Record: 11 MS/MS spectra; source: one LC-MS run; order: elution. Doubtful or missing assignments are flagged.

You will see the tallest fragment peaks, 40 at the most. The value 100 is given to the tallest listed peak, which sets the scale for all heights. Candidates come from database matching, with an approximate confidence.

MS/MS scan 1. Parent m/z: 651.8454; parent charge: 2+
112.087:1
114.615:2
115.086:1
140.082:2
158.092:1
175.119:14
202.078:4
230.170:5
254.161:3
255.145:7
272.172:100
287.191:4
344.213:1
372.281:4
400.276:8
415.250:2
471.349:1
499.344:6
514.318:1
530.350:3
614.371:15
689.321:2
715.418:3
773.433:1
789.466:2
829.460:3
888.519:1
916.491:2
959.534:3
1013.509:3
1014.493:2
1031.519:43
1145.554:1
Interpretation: [TMT6plex]-GIVDTNSDPR
Probability: 99%
Lower-ranked matches: -
Mods: a TMT 6/10/11-plex tag on the N-terminus; Monoisotopic mass: 1301.6778 Da; Specificity: one end was not made by the enzyme
Assigned peaks: immonium R-NH3 112.087, y1-NH3 158.092, y1 175.119, tag ion 230.170, y2-H2O 254.161, y2-NH3 255.145, y2 272.172, b1 287.191, a2 372.281, b2 400.276, a3 471.349, b3 499.344, b4 614.371, y6 689.321, b5 715.418, b6 829.460, b7 916.491, b8-H2O 1013.509, b8-NH3 1014.493, b8 1031.519

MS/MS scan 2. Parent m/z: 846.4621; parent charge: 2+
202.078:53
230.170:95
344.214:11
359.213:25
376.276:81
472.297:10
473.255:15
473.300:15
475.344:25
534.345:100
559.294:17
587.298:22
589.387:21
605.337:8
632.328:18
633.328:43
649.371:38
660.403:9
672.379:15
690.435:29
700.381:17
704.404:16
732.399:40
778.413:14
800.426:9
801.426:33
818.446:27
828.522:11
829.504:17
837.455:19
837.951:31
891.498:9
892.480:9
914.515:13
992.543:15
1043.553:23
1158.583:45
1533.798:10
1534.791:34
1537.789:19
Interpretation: [TMT6plex]-AEEIQQMQEK[TMT6plex]
Probability: 35%
Lower-ranked matches: none of these, 65%
Assigned peaks: tag ion 230.170, y1 376.276, b3 559.294, b4 672.379, precursor-H2O++ 837.455, precursor-NH3++ 837.951, y5 892.480

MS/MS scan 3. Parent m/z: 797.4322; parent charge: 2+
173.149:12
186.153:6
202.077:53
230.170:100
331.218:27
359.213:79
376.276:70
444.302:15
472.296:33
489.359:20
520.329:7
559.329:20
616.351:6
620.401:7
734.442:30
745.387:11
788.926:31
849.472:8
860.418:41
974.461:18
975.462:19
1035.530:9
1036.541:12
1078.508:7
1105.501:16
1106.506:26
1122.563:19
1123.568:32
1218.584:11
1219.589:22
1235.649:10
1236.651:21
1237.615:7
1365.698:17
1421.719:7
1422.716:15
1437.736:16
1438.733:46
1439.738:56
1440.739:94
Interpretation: [TMT6plex]-EISGEDNMIK[TMT6plex]
Probability: 99%
Lower-ranked matches: -
Mods: a TMT 6/10/11-plex tag on the N-terminus and a TMT 6/10/11-plex tag on K10; Monoisotopic mass: 1592.8486 Da; Specificity: one end was not made by the enzyme
Assigned peaks: tag ion 230.170, a1 331.218, b1 359.213, y1 376.276, a2 444.302, b2 472.296, y2 489.359, b3 559.329, b4 616.351, y3 620.401, y4 734.442, b5 745.387, y5 849.472, b6 860.418, b7 974.461, b7 M+1 975.462, y7 1035.530, y7 M+1 1036.541, b8 1105.501, y8 1122.563, b9 1218.584, y9 1235.649

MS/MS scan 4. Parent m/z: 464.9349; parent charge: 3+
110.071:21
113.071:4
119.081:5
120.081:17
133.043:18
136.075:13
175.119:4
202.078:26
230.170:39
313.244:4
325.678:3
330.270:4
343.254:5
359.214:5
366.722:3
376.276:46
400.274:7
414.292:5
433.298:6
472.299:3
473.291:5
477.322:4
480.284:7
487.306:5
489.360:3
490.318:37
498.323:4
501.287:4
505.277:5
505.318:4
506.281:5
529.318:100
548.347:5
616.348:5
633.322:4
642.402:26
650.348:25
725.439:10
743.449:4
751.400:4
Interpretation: [TMT6plex]-LADITC[Carbamidomethyl]NK[TMT6plex]
Probability: 99%
Lower-ranked matches: -
Mods: a TMT 6/10/11-plex tag on the N-terminus, carbamidomethylation on C6 and a TMT 6/10/11-plex tag on K8; Monoisotopic mass: 1391.7848 Da; Specificity: one end was not made by the enzyme
Assigned peaks: immonium C(cam) 133.043, tag ion 230.170, y3++ 325.678, b1 343.254, y1 376.276, b2 414.292, y2-NH3 473.291, y2 490.318, b3 529.318, y3-NH3 633.322, b4 642.402, y3 650.348, b5-H2O 725.439, b5 743.449, y4 751.400

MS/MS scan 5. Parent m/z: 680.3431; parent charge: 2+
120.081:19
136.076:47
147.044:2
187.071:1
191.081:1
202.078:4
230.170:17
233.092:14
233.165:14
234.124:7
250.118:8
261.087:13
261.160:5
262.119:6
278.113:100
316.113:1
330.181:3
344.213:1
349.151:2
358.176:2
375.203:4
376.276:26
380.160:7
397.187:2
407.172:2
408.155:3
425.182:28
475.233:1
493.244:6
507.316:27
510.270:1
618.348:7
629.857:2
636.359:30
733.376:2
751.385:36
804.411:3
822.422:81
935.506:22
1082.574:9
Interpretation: YNFIADEMK[TMT6plex]
Probability: 99%
Lower-ranked matches: -
Mods: a TMT 6/10/11-plex tag on K9; Monoisotopic mass: 1358.6743 Da
Assigned peaks: immonium F 120.081, immonium Y 136.076, internal-AD 187.071, tag ion 230.170, internal-FI-CO 233.165, internal-NF-CO 234.124, a2 250.118, b2-NH3 261.087, internal-FI 261.160, internal-NF 262.119, b2 278.113, internal-ADE 316.113, internal-NFI 375.203, y1 376.276, a3 397.187, b3-H2O 407.172, b3-NH3 408.155, b3 425.182, y2 507.316, y3-H2O 618.348, y3 636.359, y4-H2O 733.376, y4 751.385, y5-H2O 804.411, y5 822.422, y6 935.506, y7 1082.574

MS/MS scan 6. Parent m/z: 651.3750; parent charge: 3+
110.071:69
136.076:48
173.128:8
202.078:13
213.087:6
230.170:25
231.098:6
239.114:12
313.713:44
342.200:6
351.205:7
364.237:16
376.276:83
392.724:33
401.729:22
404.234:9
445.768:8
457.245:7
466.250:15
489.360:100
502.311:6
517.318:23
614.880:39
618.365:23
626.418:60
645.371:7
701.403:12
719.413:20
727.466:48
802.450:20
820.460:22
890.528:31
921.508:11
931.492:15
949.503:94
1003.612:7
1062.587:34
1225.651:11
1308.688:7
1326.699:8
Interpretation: [TMT6plex]-SSITTTEIYTHLK[TMT6plex]
Probability: 99%
Lower-ranked matches: -
Mods: a TMT 6/10/11-plex tag on the N-terminus and a TMT 6/10/11-plex tag on K13; Monoisotopic mass: 1951.1032 Da; Specificity: one end was not made by the enzyme
Assigned peaks: immonium H 110.071, immonium Y 136.076, internal-TE-H2O 213.087, tag ion 230.170, internal-TE 231.098, internal-TH 239.114, y3++ 313.713, y4++ 364.237, y1 376.276, b2 404.234, y5++ 445.768, y2 489.360, y6++ 502.311, b3 517.318, b4 618.365, y3 626.418, precursor-H2O+++ 645.371, b5-H2O 701.403, b5 719.413, y4 727.466, b6-H2O 802.450, b6 820.460, y5 890.528, a7 921.508, b7-H2O 931.492, b7 949.503, y6 1003.612, b8 1062.587, b9 1225.651, b10-H2O 1308.688, b10 1326.699

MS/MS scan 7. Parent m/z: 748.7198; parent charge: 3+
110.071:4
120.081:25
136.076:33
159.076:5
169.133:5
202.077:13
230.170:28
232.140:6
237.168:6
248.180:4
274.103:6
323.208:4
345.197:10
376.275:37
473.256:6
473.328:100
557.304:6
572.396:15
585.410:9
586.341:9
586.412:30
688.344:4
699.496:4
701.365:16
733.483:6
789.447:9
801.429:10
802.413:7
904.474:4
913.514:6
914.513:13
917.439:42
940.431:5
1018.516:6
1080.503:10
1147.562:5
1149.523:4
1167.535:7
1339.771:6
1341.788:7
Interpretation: [TMT6plex]-QN[Deamidated]IDTDYSAN[Deamidated]GTFIPK[TMT6plex]
Probability: 75%
Lower-ranked matches: [TMT6plex]-Q[Deamidated]NIDTDYSAN[Deamidated]GTFIPK[TMT6plex], 20%
Same sequence; the site is what is uncertain.
Assigned peaks, assuming the first: immonium F 120.081, immonium Y 136.076, internal-SA 159.076, tag ion 230.170, y2++ 237.168, internal-SAN[Deamidated] 274.103, y1 376.275, b2 473.256, y2 473.328, b3 586.341, y3 586.412, b4 701.365, y4 733.483, b5 802.413, b6 917.439, b7 1080.503, b8-H2O 1149.523, b8 1167.535

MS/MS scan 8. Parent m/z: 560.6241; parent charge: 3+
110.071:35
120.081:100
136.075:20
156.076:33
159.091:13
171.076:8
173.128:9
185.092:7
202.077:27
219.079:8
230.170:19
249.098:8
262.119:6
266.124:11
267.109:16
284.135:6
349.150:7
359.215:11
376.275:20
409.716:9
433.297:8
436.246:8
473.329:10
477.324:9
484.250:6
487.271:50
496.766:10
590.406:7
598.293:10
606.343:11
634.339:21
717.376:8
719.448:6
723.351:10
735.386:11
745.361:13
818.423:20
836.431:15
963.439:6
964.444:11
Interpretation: [TMT6plex]-EQFTTVFNSLQH
Probability: 99%
Lower-ranked matches: -
Mods: a TMT 6/10/11-plex tag on the N-terminus; Monoisotopic mass: 1678.8518 Da; Specificity: one end was not made by the enzyme
Assigned peaks: immonium H 110.071, immonium F 120.081, y1 156.076, tag ion 230.170, internal-FN 262.119, y2-H2O 266.124, y2-NH3 267.109, y2 284.135, internal-FNS 349.150, b1 359.215, y4 484.250, b2 487.271, y5 598.293, a3 606.343, b3 634.339, b4-H2O 717.376, b4 735.386, y6 745.361, b5-H2O 818.423, b5 836.431

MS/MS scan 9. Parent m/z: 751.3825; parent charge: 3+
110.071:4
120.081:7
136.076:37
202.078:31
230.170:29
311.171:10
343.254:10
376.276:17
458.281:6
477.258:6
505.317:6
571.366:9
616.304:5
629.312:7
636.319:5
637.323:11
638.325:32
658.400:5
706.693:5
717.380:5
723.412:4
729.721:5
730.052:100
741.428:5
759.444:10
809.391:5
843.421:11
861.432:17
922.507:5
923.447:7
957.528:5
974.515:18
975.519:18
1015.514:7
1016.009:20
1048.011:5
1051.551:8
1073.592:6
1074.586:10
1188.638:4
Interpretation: [TMT6plex]-LVEAVSEYDETLM[Oxidation]EK[TMT6plex], carrying a sodium ion in place of a proton (+21.982 Da) at an undetermined site
Probability: 40%
Lower-ranked matches: none of these, 60%
Assigned peaks: immonium Y 136.076, tag ion 230.170, b1 343.254, y1 376.276, y2 505.317, b3 571.366, precursor-CH4SO+++ 730.052

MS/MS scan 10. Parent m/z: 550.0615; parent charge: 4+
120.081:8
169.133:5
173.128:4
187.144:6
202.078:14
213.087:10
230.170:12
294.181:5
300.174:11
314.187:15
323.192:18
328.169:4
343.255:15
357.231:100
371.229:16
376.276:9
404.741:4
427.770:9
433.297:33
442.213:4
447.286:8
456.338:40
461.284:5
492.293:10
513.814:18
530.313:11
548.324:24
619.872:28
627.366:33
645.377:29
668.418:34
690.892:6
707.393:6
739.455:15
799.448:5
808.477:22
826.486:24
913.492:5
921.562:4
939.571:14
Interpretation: [TMT6plex]-LLPDASLMTINAT[Dehydrated]PDGK[TMT6plex]
Probability: 70%
Lower-ranked matches: [TMT6plex]-LLPDASLMT[Dehydrated]INATPDGK[TMT6plex], 10%; none of these, 20%
Same sequence; the site is what is uncertain.
Assigned peaks, assuming the first: internal-PD 213.087, tag ion 230.170, y4-H2O++ 314.187, y4++ 323.192, b1 343.255, y1 376.276, y2 433.297, b2 456.338, y3-H2O 530.313, y3 548.324, y4-H2O 627.366, y4 645.377, b4 668.418, b5 739.455, y6 799.448, b6-H2O 808.477, b6 826.486, y7 913.492, b7-H2O 921.562, b7 939.571

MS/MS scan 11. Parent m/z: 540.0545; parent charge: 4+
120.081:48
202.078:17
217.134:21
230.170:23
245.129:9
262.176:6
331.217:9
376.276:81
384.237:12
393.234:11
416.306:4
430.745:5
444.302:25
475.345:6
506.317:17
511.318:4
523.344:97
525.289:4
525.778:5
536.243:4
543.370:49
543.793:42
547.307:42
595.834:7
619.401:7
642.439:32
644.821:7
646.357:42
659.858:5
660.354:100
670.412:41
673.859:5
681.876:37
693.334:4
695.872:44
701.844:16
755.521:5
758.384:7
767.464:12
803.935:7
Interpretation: unidentified

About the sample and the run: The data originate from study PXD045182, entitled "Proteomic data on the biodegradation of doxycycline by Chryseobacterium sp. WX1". This one is from Chryseobacterium sp. P567. Sample details: strain: WX1; material: cells; time: 24 h; medium: doxycycline degradation medium. The protease here was trypsin. For these measurements the instrument was Orbitrap Exploris 480 and fragmentation was done by HCD.